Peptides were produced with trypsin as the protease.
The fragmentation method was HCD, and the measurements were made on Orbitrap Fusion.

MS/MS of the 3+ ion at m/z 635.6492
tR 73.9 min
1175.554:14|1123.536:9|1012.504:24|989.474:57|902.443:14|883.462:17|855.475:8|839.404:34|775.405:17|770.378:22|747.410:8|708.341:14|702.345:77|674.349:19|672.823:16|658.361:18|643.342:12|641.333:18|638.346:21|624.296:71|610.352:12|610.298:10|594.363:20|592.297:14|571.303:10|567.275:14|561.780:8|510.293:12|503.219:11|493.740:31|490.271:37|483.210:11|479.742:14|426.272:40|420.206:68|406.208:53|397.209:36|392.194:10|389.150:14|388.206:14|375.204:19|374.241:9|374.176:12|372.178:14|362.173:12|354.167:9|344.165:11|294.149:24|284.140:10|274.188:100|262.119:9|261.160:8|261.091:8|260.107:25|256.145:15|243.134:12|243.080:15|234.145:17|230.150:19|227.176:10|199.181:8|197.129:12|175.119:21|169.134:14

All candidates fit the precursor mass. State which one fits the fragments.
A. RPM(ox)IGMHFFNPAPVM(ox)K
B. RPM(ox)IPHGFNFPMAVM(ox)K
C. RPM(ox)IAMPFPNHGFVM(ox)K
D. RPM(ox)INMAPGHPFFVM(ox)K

Candidate A. Tally of matched b and y ions: 12 for A, 3 for B, 1 for C and 1 for D.

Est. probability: 95%
Explained peaks: b6 = 702.345, b10^2+ = 624.296, b7^2+ = 420.206, y4-64 = 426.272, y4 = 490.271, b7 = 839.404, b8^2+ = 493.740, y2 = 294.149, b6-64 = 638.346, y6-64 = 594.363, a6 = 674.349, y2-64 = 230.150, y6 = 658.361, y6-17 = 641.333, b7-64 = 775.405, b11^2+ = 672.823, b12^2+ = 708.341, y8-17 = 902.443, b9^2+ = 567.275, internal PVM(ox) = 344.165, b5 = 571.303, y8-64 = 855.475